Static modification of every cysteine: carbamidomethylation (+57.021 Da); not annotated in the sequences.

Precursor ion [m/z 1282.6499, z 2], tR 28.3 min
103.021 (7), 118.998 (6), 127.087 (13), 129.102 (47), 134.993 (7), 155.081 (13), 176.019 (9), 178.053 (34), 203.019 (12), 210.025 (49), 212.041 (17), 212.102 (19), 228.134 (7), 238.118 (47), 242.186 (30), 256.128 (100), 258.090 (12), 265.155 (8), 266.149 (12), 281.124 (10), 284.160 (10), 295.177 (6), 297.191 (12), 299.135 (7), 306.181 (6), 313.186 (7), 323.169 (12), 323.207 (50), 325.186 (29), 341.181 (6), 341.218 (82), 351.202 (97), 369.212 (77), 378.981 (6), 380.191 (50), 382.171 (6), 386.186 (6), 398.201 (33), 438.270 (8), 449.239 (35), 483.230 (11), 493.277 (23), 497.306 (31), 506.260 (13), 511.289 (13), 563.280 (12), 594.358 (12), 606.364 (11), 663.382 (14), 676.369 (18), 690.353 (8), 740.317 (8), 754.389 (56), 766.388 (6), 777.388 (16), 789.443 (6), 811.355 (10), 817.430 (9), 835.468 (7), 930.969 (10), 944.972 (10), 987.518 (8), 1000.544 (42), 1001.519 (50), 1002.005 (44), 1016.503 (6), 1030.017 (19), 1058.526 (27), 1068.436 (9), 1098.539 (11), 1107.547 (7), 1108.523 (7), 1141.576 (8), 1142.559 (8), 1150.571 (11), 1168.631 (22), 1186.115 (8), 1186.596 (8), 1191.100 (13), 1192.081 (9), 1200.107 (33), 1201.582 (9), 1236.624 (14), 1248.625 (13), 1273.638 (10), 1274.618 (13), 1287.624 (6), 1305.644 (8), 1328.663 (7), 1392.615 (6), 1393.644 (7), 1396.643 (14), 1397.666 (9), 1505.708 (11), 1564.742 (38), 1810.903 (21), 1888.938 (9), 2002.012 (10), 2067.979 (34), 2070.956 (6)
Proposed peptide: GPTIKPCPPCKCPAPNLLGGPSVF 0.99
Modifications: only the fixed ones
Formula: C114H182N30O31S3
Share of listed intensity explained: 67%
Bond coverage: 17 of 23
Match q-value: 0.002
Neutral mass: 2563.285 Da
Cleavage: one end was not made by the enzyme
Stretches of unproven order: G1-P2, P8-C10, P13-A14, P15-N16, P21-S22
Fragment annotation: {"256.128": "b3", "351.202": "b4-H2O", "341.218": "a4", "369.212": "b4", "754.389": "b7", "380.191": "internal PAPN", "1001.519": "b18++", "238.118": "b3-H2O", "1000.544": "y10", "1564.742": "b14", "449.239": "y4", "2067.979": "y19", "1200.107": "b23++", "497.306": "b5", "242.186": "internal IK", "325.186": "internal PNL", "1058.526": "b20++", "493.277": "internal PAPNL", "1168.631": "y12", "1810.903": "y17", "1030.017": "b19++", "212.102": "internal PN", "676.369": "y7", "1396.643": "b12", "1236.624": "b11", "1191.100": "b23-H2O++", "155.081": "b2", "506.260": "y5", "127.087": "a2", "563.280": "y6", "594.358": "b6", "258.090": "internal PC", "266.149": "internal PAP", "1098.539": "y20++", "606.364": "internal PAPNLL", "1150.571": "b22++", "944.972": "b17++", "284.160": "internal PSV", "1273.638": "parent-H2O++", "2002.012": "b18", "1888.938": "b17", "265.155": "y2", "740.317": "internal PCPPCK", "438.270": "internal PNLL", "1141.576": "b22-H2O++", "1108.523": "b10", "1328.663": "y13", "228.134": "a3", "299.135": "internal GGPS", "386.186": "internal KPC", "341.181": "internal GPSV", "789.443": "y8"}

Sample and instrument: Biological source: Mus musculus. Recorded for this sample: strain: C57BL/6; material: testis lysate; treatment: anti-TSSK2 immunoprecipitation; extract: co-immunoprecipitation on Protein G beads. Proteolysis was carried out with trypsin. Note that the data were acquired on Q Exactive HF with HCD fragmentation.